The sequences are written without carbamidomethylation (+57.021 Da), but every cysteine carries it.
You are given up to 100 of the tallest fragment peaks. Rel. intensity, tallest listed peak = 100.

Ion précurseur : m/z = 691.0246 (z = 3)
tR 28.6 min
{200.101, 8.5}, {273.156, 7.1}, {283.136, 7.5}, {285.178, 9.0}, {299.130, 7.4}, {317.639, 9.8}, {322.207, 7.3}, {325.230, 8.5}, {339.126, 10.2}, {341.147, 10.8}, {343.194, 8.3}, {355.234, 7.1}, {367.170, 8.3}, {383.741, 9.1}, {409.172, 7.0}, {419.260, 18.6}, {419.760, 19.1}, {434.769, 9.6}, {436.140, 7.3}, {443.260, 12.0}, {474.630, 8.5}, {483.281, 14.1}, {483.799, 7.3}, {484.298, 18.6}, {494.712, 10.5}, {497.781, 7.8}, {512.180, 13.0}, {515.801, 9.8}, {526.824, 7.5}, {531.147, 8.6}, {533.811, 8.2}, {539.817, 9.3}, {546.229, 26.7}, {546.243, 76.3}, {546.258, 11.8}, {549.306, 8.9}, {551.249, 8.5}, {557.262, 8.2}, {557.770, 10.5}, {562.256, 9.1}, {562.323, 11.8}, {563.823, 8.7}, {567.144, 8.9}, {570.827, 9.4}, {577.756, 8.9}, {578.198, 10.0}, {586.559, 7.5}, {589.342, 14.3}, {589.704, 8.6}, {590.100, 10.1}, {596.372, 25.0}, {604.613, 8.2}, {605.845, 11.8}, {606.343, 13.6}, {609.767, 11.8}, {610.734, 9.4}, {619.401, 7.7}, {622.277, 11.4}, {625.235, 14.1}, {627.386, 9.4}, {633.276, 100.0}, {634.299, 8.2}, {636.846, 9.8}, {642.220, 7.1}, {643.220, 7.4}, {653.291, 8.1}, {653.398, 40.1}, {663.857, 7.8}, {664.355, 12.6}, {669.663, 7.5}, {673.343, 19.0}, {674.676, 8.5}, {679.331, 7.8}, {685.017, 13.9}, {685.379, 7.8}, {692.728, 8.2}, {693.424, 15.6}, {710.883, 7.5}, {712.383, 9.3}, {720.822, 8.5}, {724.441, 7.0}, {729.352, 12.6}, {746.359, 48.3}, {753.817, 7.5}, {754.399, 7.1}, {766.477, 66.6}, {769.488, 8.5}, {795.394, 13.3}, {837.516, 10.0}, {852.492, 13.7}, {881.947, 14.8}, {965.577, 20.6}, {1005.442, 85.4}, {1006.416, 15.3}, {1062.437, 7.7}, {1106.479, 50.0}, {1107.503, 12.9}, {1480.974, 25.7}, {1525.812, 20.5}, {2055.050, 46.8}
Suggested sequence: SGKPIIGIAQTGSDISPCNR
Conf.: 0.50
Competing matches: SGKPIIGIAQTGSDLSPCNR, 0.50
The sequence fits with Ile and with Leu.
Observed mass: 2070.052 Da
Peak labels, assuming the first: 546.24: y4+, 633.28: y5+, 746.36: y6+, 1005.44: y9+, 1106.48: y10+, 653.29: y12++, 273.16: b3+, 483.28: b5+, 596.37: b6+, 653.40: b7+, 766.48: b8+, 383.74: b8++, 837.52: b9+, 419.26: b9++, 965.58: b10+, 533.81: b11++, 562.32: b12++, 605.85: b13++, 1525.81: b16+, 494.71: y9-NH3++, 729.35: y14-H2O++, 710.88: b15-H2O++, 754.40: b16-H2O++, 685.02: precursor-H2O+++, 200.10: int. AQ, 355.23: int. IGIA, 419.76: b9++ M+1, 606.34: b13++ M+1

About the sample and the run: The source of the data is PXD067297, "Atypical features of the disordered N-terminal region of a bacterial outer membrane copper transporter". The sample was taken from Caulobacter vibrioides NA1000. Sample details: strain: NA1000; medium: PYE. Proteins were cut into peptides with trypsin. Analysis was carried out on timsTOF Pro.